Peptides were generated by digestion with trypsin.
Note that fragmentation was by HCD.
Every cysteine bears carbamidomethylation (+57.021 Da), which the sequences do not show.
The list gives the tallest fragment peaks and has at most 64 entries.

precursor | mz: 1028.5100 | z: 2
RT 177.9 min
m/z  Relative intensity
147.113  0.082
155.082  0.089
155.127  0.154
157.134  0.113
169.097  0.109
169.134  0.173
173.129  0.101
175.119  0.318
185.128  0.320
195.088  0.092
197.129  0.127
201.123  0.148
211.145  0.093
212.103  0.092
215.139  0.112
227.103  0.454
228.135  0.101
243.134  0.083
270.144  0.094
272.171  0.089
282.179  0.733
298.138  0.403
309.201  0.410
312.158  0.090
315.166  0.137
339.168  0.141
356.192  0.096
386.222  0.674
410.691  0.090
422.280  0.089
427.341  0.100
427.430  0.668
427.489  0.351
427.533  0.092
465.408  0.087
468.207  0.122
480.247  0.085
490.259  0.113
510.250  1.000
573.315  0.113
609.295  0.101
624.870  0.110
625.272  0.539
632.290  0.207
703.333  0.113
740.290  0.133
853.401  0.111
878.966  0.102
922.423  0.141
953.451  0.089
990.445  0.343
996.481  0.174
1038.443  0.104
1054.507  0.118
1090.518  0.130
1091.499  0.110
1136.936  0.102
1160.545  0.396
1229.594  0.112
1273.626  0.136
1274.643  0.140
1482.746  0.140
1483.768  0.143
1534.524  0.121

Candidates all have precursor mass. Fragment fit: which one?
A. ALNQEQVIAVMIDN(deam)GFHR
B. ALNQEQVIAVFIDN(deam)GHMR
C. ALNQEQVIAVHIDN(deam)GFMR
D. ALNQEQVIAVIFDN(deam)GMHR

ALNQEQVIAVHIDN(deam)GFMR, choice C. The b and y ion matches total 5 for A, 5 for B, 9 for C and 5 for D.

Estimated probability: 0.99
Ion assignments:
175.12 y1
510.25 y4
625.27 y5
740.29 y6
853.40 y7
990.45 y8
1160.55 y10
1273.63 y11
185.13 b2
1482.75 y13-H2O
157.13 a2
356.19 internal LNQ